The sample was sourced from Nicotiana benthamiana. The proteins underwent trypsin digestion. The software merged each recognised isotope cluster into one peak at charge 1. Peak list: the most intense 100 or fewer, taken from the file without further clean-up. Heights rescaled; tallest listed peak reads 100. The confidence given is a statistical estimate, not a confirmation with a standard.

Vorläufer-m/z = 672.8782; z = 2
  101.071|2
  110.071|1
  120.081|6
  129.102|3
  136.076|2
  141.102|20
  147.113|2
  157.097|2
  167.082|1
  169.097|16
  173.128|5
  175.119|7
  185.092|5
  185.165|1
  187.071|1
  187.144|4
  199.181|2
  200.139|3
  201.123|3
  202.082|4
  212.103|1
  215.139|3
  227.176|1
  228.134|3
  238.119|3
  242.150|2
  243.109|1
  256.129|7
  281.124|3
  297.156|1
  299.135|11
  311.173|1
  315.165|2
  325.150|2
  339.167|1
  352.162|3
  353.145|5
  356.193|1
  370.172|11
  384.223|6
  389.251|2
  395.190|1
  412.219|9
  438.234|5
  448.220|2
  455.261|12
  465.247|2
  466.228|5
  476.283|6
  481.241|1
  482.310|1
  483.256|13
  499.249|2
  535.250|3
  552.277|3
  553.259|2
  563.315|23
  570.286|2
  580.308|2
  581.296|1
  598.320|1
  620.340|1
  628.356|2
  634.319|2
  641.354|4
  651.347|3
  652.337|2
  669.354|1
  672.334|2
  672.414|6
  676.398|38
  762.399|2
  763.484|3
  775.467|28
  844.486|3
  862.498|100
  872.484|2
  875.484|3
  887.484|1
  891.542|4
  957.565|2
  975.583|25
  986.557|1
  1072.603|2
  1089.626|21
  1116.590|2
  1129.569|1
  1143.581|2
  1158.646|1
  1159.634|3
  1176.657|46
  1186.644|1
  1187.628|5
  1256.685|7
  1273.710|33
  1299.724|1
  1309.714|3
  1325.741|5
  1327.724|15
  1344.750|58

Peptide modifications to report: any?
No modifications to list.

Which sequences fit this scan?
APSNLSVLSSTLR
Confidence: 99%

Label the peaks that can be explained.
175.12 [y1+]; 389.25 [y3+]; 476.28 [y4+]; 563.32 [y5+]; 676.40 [y6+]; 775.47 [y7+]; 862.50 [y8+]; 975.58 [y9+]; 1089.63 [y10+]; 1176.66 [y11+]; 1273.71 [y12+]; 169.10 [b2+]; 256.13 [b3+]; 370.17 [b4+]; 483.26 [b5+]; 570.29 [b6+]; 669.35 [b7+]; 844.49 [y8-H2O+]; 957.57 [y9-H2O+]; 1072.60 [y10-NH3+]; 1158.65 [y11-H2O+]; 1159.63 [y11-NH3+]; 1256.69 [y12-NH3+]; 628.36 [y12-H2O++]; 238.12 [b3-H2O+]; 352.16 [b4-H2O+]; 353.15 [b4-NH3+]; 465.25 [b5-H2O+]; 466.23 [b5-NH3+]; 552.28 [b6-H2O+]; 553.26 [b6-NH3+]; 651.35 [b7-H2O+]; 141.10 [a2+]; 228.13 [a3+]; 455.26 [a5+]; 1344.75 [prec+]; 157.10 [int. PS-CO]; 167.08 [int. PS-H2O]; 173.13 [int. LS-CO]; 185.09 [int. PS]; 187.14 [int. TL-CO]; 201.12 [int. LS]; 202.08 [int. SN]; 215.14 [int. TL]; 281.12 [int. PSN-H2O]; 297.16 [int. SNL-H2O]; 299.14 [int. PSN]; 315.17 [int. SNL]; 412.22 [int. PSNL]; 499.25 [int. PSNLS]; 598.32 [int. PSNLSV]

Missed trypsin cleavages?
No.

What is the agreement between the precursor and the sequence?
The m/z should be 672.8777 in theory, so the error is +0.7 ppm.